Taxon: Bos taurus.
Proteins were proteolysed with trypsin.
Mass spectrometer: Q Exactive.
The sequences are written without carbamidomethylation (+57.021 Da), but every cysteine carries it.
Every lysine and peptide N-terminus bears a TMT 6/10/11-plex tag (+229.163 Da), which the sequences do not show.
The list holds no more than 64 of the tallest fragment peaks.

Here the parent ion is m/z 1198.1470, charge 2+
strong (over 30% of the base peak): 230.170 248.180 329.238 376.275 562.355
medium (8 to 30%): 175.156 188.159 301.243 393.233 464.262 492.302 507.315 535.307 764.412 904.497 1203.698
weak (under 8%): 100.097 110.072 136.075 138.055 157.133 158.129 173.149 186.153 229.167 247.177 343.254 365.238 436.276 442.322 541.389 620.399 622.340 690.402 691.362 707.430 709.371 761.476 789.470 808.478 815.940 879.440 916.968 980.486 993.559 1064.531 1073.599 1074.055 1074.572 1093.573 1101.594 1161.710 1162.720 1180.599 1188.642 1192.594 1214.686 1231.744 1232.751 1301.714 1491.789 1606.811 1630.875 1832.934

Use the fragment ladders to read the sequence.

The precursor ion (m/z 1198.1470, charge 2+) has a neutral mass of 2394.279 Da.

The y series goes from the C-terminus, and its starting value is water plus a proton (19.018):
y1 376.275: +357.257 = K(+229.16)
y2 507.315: +131.040 = M
y3 620.399: +113.084 = L/I
y4 707.430: +87.031 = S
y5 808.478: +101.048 = T
y7 993.559: +185.081 = perhaps A + N, or G + Q (order unknown)
y9 1203.698: +210.139 = perhaps L/I + P (order unknown)
y11 1491.789: +288.091 = perhaps C(+57.02) + Q (order unknown)
y12 1606.811: +115.022 = possibly D
From the last y ion to the whole peptide (MH+): 788.48 = an open gap

Reading from the N-terminal end, the b series starts at a proton (1.007):
b1 329.238: +328.231 = V with the terminal +229.16
b2 492.302: +163.064 = Y
b4 690.402: +198.100 = perhaps P + T (order unknown)
b5 789.470: +99.068 = V
b6 904.497: +115.027 = possibly D
b7 1064.531: +160.034 = C(+57.02)
b8 1192.594: +128.063 = Q

Partial sequence: VY[gap 198.100]V[gap 115.027]CQ[gap 210.139][gap 185.081]TSLMK. Any L could be I.

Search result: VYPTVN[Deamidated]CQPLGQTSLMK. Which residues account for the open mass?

- PT: calculated 198.100, observed 198.100
- N[Deamidated]: calculated 115.027, observed 115.027
- PL: calculated 210.137, observed 210.139
- GQ: calculated 185.080, observed 185.081
Calculated mass 2394.269 Da; observed 2394.279 Da.

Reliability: very strong, 99%
What each peak is:
136.075 imm. Y
230.170 tag ion
301.243 a1
329.238 b1
376.275 y1
492.302 b2
507.315 y2
620.399 y3
690.402 b4
707.430 y4
761.476 a5
789.470 b5
808.478 y5
904.497 b6
993.559 y7
1064.531 b7
1192.594 b8
1203.698 y9
1491.789 y11
1606.811 y12